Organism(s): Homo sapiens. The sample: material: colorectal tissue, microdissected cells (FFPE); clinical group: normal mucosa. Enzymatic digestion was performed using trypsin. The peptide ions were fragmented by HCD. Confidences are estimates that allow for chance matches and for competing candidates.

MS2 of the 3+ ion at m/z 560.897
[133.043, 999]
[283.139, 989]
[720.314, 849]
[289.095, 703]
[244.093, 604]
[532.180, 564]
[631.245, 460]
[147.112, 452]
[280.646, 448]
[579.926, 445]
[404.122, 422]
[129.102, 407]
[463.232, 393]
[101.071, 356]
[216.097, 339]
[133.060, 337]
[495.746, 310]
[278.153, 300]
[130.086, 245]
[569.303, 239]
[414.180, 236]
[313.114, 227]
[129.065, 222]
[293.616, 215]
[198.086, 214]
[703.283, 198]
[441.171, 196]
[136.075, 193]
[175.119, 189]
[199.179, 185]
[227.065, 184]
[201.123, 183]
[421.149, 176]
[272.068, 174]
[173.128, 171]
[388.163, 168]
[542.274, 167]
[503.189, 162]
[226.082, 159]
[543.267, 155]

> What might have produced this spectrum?
DQC[+57.0215]QVDSQC[+57.0215]PGQMK (prob. 99%)

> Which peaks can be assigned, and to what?
y1 at 147.112, y2 at 278.153, y4 at 463.232, y5++ at 280.646, y6 at 720.314, b2 at 244.093, b3 at 404.122, b4 at 532.180, b5 at 631.245, y1-H2O at 129.102, y1-NH3 at 130.086, y6-NH3 at 703.283, b2-H2O at 226.082, b2-NH3 at 227.065, a2 at 216.097, PGQ internal at 283.139, QC[+57.0215] internal at 289.095, C[+57.0215]QV internal at 388.163, PGQM internal at 414.180, C[+57.0215]QVD internal at 503.189, imm Q at 101.071, imm C(cam) at 133.043

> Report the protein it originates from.
WAP four-disulfide core domain protein 2 (WFDC2, Q14508), residues 95 to 108.

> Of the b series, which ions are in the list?
b2, b3, b4 and b5.

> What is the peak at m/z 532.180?
The ion b4 gives the peak at m/z 532.180; it corresponds to the first 4 residues (DQCQ), charge 1+.